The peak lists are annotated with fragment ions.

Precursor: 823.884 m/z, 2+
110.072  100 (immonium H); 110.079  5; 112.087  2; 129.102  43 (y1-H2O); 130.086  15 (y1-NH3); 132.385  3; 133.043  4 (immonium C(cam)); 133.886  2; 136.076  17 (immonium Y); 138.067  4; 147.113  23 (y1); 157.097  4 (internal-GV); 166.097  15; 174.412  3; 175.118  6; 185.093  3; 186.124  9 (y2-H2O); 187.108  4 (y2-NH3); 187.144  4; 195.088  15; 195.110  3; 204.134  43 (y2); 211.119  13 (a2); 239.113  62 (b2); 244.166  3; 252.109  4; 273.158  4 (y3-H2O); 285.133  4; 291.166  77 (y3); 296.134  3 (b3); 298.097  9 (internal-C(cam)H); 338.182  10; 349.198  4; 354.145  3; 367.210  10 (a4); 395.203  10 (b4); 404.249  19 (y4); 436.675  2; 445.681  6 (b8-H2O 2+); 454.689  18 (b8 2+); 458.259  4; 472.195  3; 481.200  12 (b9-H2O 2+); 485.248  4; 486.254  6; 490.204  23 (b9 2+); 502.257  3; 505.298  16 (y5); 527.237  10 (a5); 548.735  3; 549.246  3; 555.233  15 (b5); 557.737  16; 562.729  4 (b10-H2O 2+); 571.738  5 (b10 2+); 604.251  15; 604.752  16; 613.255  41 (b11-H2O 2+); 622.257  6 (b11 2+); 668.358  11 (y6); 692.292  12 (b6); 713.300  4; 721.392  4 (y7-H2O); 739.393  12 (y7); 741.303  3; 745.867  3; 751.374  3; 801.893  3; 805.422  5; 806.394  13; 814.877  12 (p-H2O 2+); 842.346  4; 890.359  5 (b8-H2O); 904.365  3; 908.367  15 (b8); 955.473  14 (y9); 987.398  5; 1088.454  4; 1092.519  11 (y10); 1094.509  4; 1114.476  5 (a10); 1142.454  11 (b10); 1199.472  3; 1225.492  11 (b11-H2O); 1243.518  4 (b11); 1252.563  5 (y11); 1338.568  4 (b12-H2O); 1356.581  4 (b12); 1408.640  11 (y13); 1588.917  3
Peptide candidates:
* HTGVC(cam)HTDAYTLSGK (prob. 99%)
Mods: carbamidomethylation on C5
Formula: C69H107N21O24S
Theoretical neutral mass: 1645.7519 Da
Bonds covered: 12 of 14
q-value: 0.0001
Order taken from the database: H1-T2, T7-D8

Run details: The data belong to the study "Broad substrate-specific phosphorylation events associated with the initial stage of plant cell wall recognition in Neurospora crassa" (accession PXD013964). Species sampled: Neurospora crassa. Digest: trypsin. The mass spectrometer used for acquisition was Q Exactive.